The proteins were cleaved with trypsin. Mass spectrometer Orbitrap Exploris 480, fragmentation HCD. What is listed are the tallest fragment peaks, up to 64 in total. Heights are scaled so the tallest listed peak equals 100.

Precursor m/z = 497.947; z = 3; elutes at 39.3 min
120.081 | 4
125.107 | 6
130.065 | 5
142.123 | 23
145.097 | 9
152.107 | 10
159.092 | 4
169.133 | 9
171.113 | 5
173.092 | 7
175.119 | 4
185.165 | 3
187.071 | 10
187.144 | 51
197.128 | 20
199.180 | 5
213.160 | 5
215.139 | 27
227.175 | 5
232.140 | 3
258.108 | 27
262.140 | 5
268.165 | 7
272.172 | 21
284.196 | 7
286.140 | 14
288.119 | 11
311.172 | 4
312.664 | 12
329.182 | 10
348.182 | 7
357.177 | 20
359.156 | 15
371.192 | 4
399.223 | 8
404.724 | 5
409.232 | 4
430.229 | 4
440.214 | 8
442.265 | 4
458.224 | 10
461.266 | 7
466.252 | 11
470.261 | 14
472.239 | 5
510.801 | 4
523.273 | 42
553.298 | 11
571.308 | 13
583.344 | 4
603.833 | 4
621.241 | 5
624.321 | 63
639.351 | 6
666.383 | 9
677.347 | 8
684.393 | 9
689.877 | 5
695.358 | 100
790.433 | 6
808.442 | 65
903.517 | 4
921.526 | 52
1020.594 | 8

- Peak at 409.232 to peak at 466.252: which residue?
  Spacing 57.020 -> glycine (G), residue mass 57.021.

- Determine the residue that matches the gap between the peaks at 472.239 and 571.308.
  gap=99.069; residue=valine (V); residue mass=99.068

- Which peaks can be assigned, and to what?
  145.097,internal TA-CO
171.113,internal AV
173.092,internal TA
175.119,y1+
185.165,internal VL-CO
187.071,internal AD
187.144,a2+
197.128,b2-H2O+
199.180,internal LL-CO
213.160,internal VL
215.139,b2+
227.175,internal LL
258.108,internal ADA
262.140,y5++
268.165,b3-H2O+
272.172,y2+
284.196,internal AVL
286.140,internal DAV
288.119,internal TAD
312.664,y6++
348.182,y7++
357.177,internal ADAV
359.156,internal TADA
399.223,internal DAVL
404.724,y8++
409.232,y3+
461.266,y9++
466.252,y4+
472.239,b5+
510.801,y10++
523.273,y5+
553.298,b6-H2O+
571.308,b6+
603.833,y12++
624.321,y6+
639.351,y13++
666.383,b7-H2O+
677.347,y7-H2O+
684.393,b7+
689.877,y14++
695.358,y7+
790.433,y8-H2O+
808.442,y8+
903.517,y9-H2O+
921.526,y9+
1020.594,y10+

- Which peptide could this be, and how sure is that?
  1) LTADAVLLATGGHPR [very strong, 99%]

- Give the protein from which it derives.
  NAD(P)H dehydrogenase (quinone) (C0Q91_21220, A0AB37X948, Streptomyces albidoflavus), residues 152 to 166 (not unique: other genes encoding it, 1).